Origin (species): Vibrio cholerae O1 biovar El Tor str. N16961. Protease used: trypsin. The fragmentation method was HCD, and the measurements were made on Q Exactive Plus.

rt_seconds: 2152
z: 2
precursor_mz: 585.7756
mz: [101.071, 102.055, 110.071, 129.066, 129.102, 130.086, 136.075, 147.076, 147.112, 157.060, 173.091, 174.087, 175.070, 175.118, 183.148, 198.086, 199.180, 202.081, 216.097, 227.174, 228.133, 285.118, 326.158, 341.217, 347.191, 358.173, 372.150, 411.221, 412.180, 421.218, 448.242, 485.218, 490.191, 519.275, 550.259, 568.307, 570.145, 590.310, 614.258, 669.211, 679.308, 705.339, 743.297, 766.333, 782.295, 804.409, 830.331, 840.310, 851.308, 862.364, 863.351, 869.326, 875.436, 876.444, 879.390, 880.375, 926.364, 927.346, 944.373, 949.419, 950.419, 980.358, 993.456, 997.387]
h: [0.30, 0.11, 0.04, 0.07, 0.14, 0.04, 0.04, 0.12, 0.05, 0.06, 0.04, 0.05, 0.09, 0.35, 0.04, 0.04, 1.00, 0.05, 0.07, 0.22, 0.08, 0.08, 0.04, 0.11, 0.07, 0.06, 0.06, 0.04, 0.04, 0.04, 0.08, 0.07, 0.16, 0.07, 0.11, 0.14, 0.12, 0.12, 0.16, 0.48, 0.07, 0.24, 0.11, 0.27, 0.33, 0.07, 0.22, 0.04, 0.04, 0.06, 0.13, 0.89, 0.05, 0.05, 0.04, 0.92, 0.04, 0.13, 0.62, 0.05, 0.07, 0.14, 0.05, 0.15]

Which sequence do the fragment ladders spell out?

Precursor: m/z 585.7756; charge: 2+; neutral mass: 1169.537 Da.

y series, read from the C-terminus, beginning at water plus a proton (19.018):
y1 175.118: +156.100 = R
y3 485.218: +310.100 = tentatively M(+15.99) + Y, order unknown
y4 614.258: +129.040 = E
y5 743.297: +129.039 = E
y6 830.331: +87.034 = S
y7 944.373: +114.042 = N
Taking the last y ion from MH+ leaves 226.17 = a gap consistent with L/I + L/I

We read the b series from the N-terminus, starting from a proton (1.007):
b2 227.174: +226.167 = a gap consistent with L/I + L/I
b3 341.217: +114.043 = N

From these steps alone: [226.167 Da]NSEE[310.100 Da]R.

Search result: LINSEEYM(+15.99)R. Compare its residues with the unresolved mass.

226.167: LI, 226.168 by calculation
310.100: YM(+15.99), 310.099 by calculation
Whole peptide: calculated 1169.539 Da, measured 1169.537.

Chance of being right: 99%
Assigned peaks: 175.118 y1, 485.218 y3, 614.258 y4, 743.297 y5, 372.150 y5 2+, 830.331 y6, 944.373 y7, 227.174 b2, 341.217 b3, 421.218 y3-CH4SO, 550.259 y4-CH4SO, 766.333 y6-CH4SO, 880.375 y7-CH4SO, 926.364 y7-H2O, 927.346 y7-NH3, 993.456 y8-CH4SO, 411.221 b4-NH3, 199.180 a2, 102.055 imm. E, 136.075 imm. Y